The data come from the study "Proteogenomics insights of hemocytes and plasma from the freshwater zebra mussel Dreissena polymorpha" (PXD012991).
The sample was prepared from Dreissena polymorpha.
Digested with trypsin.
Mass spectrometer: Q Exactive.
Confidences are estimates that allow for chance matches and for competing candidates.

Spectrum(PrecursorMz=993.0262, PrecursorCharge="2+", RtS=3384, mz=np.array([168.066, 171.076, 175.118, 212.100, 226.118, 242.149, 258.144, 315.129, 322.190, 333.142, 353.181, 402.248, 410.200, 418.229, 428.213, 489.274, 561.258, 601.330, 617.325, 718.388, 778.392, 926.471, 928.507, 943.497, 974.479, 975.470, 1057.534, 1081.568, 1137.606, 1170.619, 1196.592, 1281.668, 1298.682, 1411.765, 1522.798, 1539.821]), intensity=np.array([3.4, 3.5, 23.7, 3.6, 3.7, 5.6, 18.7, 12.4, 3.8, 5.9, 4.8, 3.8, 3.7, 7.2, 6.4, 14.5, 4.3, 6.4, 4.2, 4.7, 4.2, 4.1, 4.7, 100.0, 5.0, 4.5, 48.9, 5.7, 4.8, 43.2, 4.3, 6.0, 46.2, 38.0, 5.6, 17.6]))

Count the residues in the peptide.
Residues: 18.

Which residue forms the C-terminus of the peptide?
The residue is arginine (R).

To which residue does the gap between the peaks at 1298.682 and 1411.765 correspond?
Delta = 113.083; match: leucine or isoleucine (L/I) (residue mass 113.084).

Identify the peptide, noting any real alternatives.
- STSGIQLQLNPQTQSNIR 0.99

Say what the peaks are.
175.118 y1, 402.248 y3, 489.274 y4, 617.325 y5, 718.388 y6, 943.497 y8, 1057.534 y9, 1170.619 y10, 1298.682 y11, 1411.765 y12, 1539.821 y13, 333.142 b4, 928.507 b9, 926.471 y8-NH3, 1281.668 y11-NH3, 1522.798 y13-NH3, 171.076 b2-H2O, 315.129 b4-H2O, 428.213 b5-H2O, 212.100 internal-NP, 226.118 internal-PQ, 242.149 internal-IQ, 258.144 internal-SGI

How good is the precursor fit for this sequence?
m/z calculated: 993.0242. Resulting error: +2.1 ppm.

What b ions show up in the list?
b4 and b9.

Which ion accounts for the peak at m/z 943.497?
At m/z 943.497 the ion is y8, which denotes the last 8 residues (PQTQSNIR), charge 1+.